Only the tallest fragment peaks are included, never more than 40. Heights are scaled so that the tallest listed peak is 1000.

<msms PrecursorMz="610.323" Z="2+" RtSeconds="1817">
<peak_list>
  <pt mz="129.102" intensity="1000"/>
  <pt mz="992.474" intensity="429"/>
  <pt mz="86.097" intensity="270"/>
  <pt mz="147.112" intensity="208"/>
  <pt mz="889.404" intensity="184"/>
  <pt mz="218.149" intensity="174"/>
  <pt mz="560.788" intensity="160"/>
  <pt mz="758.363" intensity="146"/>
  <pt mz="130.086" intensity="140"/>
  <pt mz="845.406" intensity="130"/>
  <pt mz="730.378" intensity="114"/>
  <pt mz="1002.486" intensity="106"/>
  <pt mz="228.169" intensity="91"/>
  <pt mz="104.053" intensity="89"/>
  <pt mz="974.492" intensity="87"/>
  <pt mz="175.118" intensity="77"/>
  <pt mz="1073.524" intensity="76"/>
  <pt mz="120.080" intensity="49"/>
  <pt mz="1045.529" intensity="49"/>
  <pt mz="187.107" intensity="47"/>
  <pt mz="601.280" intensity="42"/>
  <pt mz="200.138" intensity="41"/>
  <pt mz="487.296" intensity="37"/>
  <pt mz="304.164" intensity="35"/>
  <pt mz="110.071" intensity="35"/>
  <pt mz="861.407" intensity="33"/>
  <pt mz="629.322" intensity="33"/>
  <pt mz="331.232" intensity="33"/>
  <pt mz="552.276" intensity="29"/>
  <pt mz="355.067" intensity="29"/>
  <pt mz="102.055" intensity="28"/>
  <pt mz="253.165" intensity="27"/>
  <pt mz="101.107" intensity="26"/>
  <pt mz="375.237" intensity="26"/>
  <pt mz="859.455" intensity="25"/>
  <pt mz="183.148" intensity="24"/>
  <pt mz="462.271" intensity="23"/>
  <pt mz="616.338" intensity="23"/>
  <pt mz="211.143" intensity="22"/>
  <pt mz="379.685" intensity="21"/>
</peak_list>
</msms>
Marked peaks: y1 +R 175.118 | y4 +QAI 487.296 | y5 +E 616.338 | y6 +N 730.378 | y7 +D 845.406 | y8 +F 992.474 | y9²⁺ +K 560.788 | b2 +VK 228.169 | b3 +F 375.237 | b7 861.407 | b9 +AI 1045.529 | y9-NH3²⁺ 552.276 | b2-NH3 211.143 | imm. L/I 86.097 | imm. K 101.107 | imm. E 102.055 | imm. F 120.080
Possible sequences:
* VKFDNEQAIR, probability 99%
Mods: none; Molecular formula: C53H86N16O17; Source protein: Keratin 18b (LOC115584132, A0A671XAV3); Observed mass: 1218.631 Da; Stretches of unproven order: A8-I9
Probable co-eluting peptide: LRETEEMLAK/2 at m/z 610.32, with y1 147.112 | y2 218.149 | y3 331.232 | y4 462.271 | b5 629.322 | b6 758.363 | b7 889.404 | b8 1002.486 | b9 1073.524

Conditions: The biological source of the sample is Sparus aurata. Recorded for this sample: material: skin mucus; treatment: hypoxia. Digestion: trypsin. MS used: Q Exactive.